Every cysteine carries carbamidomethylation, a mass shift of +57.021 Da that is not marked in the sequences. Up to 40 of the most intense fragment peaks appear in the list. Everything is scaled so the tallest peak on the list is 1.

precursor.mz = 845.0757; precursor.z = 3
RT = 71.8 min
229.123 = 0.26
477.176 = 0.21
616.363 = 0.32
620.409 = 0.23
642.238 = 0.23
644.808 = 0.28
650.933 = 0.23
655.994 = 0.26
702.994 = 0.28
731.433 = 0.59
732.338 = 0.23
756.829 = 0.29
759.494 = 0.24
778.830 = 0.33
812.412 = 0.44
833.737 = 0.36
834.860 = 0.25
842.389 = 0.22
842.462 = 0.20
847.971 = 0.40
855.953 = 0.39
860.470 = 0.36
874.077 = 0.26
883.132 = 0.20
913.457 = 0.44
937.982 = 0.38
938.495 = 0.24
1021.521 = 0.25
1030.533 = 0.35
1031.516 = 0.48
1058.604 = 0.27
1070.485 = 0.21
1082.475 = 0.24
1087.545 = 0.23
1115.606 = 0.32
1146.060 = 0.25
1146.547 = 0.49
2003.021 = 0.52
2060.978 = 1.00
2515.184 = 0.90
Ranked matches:
  ENTEGEYSGLEHEVVEGVVESLK 0.90
PTMs: none | Formula: C108H169N27O43 | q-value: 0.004 | Protein: Isopropylmalate dehydrogenase-like domain-containing protein (CHLRE_17g728800v5, A8J6V1) | Residues: 165-187 | Taxon: Chlamydomonas reinhardtii | Order not fixed by the main ion series: E1-E4, E6-Y7, S8-E13, G17-K23
Fragment annotation: 731.433 is y7; 860.470 is y8; 1058.604 is y10; 855.953 is y16++; 2003.021 is y18; 1030.533 is y19++; 842.462 is y8-H2O; 1021.521 is y19-H2O++; 642.238 is b6-H2O; 778.830 is b14-H2O++

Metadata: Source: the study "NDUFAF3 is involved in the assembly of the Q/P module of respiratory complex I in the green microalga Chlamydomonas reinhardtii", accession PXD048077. Organism of origin: Chlamydomonas reinhardtii. Recorded for this sample: material: purified mitochondria; extract: immunoprecipitation eluate. The proteins had been digested by trypsin. Measured on Q Exactive.